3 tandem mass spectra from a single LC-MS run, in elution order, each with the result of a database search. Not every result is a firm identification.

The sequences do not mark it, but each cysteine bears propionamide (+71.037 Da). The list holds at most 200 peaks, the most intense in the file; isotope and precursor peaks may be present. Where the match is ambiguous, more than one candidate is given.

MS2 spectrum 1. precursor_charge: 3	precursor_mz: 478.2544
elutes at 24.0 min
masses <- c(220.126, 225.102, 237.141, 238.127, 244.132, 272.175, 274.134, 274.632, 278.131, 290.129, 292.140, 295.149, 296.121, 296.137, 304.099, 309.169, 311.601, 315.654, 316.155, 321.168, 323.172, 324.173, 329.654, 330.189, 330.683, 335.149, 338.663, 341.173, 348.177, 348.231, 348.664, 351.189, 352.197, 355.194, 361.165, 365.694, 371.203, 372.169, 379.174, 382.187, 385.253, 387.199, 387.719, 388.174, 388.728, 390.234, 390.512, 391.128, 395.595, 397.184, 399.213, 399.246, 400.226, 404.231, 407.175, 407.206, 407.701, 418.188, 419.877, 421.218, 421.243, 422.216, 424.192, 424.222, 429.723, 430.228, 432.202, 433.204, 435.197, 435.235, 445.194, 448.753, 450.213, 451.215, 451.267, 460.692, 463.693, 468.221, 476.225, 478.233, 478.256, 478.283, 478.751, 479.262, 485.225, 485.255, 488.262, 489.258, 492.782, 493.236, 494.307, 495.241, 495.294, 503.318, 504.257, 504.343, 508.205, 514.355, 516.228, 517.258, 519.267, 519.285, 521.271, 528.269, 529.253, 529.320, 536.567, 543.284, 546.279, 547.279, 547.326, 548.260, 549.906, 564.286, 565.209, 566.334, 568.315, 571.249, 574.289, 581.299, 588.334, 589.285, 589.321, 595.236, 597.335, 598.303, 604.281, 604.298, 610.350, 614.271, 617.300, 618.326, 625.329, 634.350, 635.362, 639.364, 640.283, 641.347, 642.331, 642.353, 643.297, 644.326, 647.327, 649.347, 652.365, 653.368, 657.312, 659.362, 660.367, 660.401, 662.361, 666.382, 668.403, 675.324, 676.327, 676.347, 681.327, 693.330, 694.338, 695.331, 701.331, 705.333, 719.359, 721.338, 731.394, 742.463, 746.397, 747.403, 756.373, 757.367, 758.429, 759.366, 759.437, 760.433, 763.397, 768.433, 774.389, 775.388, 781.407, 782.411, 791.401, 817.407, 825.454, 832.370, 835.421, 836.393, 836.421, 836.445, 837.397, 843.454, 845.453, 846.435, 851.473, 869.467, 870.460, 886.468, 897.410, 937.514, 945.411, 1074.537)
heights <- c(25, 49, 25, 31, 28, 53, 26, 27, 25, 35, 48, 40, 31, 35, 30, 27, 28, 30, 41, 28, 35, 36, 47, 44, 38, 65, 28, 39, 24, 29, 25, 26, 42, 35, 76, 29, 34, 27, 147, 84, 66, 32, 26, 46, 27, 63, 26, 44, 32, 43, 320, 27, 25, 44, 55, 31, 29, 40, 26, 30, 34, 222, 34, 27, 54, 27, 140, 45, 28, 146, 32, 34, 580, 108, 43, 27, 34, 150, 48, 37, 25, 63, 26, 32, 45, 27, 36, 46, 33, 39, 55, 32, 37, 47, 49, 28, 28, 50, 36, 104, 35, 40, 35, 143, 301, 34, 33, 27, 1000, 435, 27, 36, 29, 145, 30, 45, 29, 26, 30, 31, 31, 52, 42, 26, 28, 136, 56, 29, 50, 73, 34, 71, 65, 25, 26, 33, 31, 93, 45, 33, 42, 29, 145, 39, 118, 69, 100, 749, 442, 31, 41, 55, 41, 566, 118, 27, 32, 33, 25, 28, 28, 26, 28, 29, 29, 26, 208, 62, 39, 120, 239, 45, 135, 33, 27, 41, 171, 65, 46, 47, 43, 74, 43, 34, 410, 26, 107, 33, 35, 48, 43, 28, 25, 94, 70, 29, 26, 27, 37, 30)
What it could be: not identified
Neutral mass: 1431.741 Da

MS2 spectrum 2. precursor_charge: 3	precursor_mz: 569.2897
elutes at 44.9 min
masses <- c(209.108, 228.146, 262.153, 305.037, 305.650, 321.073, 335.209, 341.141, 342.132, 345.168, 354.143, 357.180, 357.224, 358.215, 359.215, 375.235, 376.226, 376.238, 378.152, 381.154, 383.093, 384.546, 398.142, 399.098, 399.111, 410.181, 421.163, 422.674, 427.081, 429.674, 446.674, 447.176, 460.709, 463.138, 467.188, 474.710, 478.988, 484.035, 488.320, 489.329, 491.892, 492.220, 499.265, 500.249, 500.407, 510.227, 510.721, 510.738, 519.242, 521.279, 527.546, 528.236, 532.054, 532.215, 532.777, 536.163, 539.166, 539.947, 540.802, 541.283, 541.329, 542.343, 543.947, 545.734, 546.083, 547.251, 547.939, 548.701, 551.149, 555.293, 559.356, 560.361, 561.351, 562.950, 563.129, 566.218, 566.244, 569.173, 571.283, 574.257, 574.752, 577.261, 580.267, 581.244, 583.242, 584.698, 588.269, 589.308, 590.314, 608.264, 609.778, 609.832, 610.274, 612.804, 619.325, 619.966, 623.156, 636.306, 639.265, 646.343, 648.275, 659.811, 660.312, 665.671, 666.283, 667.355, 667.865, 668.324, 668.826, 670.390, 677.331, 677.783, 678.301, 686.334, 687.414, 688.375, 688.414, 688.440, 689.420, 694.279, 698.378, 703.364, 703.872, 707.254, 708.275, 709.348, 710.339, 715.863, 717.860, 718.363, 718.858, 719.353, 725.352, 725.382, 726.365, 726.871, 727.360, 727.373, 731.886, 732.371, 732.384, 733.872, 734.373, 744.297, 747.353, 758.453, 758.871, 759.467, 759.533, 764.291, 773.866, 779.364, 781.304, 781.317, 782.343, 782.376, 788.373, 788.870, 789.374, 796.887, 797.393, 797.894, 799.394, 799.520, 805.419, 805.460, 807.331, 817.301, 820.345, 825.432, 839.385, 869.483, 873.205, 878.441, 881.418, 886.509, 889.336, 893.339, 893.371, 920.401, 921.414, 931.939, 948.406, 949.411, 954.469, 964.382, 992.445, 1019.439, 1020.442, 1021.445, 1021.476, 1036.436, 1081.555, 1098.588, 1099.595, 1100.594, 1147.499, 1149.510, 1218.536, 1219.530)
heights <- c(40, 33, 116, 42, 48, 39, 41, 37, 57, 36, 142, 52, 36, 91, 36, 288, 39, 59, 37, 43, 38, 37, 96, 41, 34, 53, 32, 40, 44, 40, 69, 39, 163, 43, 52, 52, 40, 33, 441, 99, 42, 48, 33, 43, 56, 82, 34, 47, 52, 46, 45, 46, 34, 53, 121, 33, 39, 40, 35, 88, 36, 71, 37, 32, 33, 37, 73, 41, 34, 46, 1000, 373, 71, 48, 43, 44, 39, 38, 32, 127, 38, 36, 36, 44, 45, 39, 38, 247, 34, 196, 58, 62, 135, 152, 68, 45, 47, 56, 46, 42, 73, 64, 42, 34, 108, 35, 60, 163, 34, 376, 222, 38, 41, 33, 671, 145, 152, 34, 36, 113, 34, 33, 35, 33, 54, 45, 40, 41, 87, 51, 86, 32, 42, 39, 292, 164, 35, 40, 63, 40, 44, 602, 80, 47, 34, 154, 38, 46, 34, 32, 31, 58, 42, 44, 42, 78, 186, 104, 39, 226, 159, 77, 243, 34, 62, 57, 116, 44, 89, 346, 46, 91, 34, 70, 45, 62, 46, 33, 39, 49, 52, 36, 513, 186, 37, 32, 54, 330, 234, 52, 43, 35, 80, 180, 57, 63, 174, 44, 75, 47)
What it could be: not identified
Neutral mass: 1704.847 Da

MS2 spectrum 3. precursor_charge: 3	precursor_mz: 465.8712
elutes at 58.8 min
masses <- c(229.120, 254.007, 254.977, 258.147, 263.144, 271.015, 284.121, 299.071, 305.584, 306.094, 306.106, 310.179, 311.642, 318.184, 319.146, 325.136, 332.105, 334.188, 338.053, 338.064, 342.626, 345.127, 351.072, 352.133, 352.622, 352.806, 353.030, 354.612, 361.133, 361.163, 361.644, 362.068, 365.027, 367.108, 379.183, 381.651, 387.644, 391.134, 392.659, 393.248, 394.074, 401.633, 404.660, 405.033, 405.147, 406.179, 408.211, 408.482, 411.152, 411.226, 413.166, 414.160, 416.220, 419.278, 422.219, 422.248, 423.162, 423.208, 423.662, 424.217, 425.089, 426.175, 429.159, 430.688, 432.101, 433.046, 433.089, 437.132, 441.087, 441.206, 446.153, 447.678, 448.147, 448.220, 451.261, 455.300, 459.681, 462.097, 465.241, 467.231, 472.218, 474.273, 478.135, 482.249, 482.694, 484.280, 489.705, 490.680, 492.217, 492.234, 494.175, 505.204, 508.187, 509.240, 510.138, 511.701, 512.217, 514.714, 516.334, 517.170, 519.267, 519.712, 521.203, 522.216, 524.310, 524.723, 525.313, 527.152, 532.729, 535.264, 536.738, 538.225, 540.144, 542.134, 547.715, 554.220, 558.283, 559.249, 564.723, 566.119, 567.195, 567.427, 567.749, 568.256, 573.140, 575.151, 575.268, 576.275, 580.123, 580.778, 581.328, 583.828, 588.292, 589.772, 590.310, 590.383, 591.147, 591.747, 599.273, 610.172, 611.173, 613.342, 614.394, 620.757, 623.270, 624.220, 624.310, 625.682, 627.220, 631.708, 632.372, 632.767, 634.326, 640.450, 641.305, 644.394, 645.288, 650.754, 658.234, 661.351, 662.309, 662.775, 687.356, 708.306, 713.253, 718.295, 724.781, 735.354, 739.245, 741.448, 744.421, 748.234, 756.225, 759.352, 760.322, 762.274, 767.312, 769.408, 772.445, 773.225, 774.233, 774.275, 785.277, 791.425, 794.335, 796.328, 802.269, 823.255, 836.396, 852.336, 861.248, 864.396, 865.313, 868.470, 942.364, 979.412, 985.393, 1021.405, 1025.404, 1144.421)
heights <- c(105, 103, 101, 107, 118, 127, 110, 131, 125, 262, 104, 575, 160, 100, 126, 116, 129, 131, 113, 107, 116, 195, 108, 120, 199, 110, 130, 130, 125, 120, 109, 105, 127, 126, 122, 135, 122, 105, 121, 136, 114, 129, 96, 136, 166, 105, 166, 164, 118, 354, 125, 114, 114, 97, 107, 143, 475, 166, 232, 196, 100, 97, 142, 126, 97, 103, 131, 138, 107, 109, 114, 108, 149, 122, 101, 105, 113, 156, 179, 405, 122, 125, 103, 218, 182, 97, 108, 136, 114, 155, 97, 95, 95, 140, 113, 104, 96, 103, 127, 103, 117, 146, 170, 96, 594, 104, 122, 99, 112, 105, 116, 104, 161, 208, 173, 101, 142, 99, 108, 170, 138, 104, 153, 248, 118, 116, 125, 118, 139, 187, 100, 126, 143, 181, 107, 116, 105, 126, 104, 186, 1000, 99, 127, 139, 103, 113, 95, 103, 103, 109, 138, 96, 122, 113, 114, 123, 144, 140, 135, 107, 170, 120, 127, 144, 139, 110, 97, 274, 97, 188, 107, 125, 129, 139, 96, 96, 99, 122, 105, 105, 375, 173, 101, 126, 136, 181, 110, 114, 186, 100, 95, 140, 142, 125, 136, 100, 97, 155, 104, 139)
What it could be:
1. AEIENYVLTYK + an iron(III) ion in place of three protons (+52.911 Da) (site open): 40%
2. something unlisted: 60%
Neutral mass: 1394.592 Da
Fragment annotation: y2 at 310.18; y3 at 411.23; y4 at 524.31; y4 13C at 525.31; b5 at 610.17; y6-NH3 at 769.41; b6 at 773.23; b8 at 985.39

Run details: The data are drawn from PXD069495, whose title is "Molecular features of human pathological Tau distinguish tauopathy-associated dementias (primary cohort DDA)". The biological material was derived from Homo sapiens. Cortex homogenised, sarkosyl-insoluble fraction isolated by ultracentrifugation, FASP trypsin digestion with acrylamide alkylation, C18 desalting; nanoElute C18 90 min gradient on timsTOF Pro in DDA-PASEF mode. Sample conditions: material: cerebral cortex; clinical group: chronic traumatic encephalopathy; extract: sarkosyl-insoluble fraction. Enzymatic digestion was performed using trypsin. MS instrument: timsTOF Pro.